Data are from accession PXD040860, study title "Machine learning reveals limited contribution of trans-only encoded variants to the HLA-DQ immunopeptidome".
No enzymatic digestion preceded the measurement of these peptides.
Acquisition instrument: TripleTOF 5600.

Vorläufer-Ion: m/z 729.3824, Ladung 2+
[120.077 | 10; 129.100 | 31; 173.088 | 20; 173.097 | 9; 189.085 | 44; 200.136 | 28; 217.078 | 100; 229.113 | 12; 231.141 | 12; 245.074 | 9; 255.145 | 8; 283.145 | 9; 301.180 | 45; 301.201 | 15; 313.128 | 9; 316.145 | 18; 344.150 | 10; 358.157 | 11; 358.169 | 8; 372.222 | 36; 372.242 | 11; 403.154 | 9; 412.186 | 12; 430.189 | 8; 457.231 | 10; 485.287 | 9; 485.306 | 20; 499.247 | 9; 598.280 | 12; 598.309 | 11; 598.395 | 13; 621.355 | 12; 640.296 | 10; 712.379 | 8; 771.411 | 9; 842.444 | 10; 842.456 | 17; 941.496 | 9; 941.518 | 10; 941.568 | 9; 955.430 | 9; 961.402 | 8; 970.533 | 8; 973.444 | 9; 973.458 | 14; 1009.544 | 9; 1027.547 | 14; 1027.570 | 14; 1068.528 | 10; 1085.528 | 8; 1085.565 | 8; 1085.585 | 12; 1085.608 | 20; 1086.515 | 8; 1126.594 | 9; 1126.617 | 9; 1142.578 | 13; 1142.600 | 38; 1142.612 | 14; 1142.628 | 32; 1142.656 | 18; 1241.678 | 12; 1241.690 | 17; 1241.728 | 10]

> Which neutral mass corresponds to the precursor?
Multiplying (m/z − 1.00728) by 2 gives a neutral mass of 1456.750 Da.

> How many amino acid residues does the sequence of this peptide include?
Length: 15 residues.

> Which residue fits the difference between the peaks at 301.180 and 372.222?
gap=71.042; residue=alanine (A); residue mass=71.037

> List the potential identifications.
SEVGGSVEDLIAKGP
Match confidence: 99%

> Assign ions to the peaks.
y2 at 173.088, y3 at 301.180, y4 at 372.222, y5 at 485.306, y6 at 598.395, y8 at 842.456, y9 at 941.518, y11 at 1085.585, y12 at 1142.600, y13 at 1241.678, y13^2 at 621.355, b2 at 217.078, b3 at 316.145, b5 at 430.189, b10 at 973.444, b11 at 1086.515, b5-18 at 412.186, b7-18 at 598.280, b10-18 at 955.430, b11-18 at 1068.528, a2 at 189.085, int. AK at 200.136, int. EV at 229.113, int. ED at 245.074, int. EDL at 358.157, int. VEDL at 457.231

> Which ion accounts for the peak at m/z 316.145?
m/z 316.145 represents b3, namely the first 3 residues (SEV), charge 1+.

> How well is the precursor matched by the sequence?
Theory gives m/z 729.3777; the error is then +6.4 ppm.

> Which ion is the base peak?
That's b2 at m/z 217.078, in other words the first 2 residues (SE), charge 1+.

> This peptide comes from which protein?
Cathepsin D (CTSD, P07339), residues 37 to 51.